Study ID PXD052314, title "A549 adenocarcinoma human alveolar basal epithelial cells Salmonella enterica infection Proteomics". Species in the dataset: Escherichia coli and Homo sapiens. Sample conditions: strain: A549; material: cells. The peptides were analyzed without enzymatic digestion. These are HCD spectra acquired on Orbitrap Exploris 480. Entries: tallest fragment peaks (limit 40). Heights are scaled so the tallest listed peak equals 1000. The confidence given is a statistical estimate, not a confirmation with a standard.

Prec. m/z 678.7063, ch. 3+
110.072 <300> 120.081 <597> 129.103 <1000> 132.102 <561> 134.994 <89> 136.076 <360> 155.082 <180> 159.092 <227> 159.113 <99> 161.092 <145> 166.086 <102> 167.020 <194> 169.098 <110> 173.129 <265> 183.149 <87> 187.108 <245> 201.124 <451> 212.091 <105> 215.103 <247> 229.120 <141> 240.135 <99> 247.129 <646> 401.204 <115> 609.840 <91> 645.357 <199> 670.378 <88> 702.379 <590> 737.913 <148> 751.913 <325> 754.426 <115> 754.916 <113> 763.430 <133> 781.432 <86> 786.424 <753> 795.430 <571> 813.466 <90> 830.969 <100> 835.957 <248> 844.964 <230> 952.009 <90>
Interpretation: KLTGM(+15.99)AFRVPTANVSVVDL (confidence 90%)
Bond coverage: 8 of 18
Protein: Glyceraldehyde-3-phosphate dehydrogenase (GAPDH, P04406)
Protein positions: 227-245
Organism: Homo sapiens
Fragment ions: b15-H2O++ (786.424); y2 (247.129); imm F (120.081); b13++ (702.379); b15++ (795.430); y1 (132.102); b14++ (751.913); b16-H2O++ (835.957); int VD (215.103); int VS (187.108); b16++ (844.964); b12++ (645.357); y2-H2O (229.120); int SVVD (401.204); int VS-H2O (169.098); int VS-CO (159.113); b11++ (609.840); b18++ (952.009)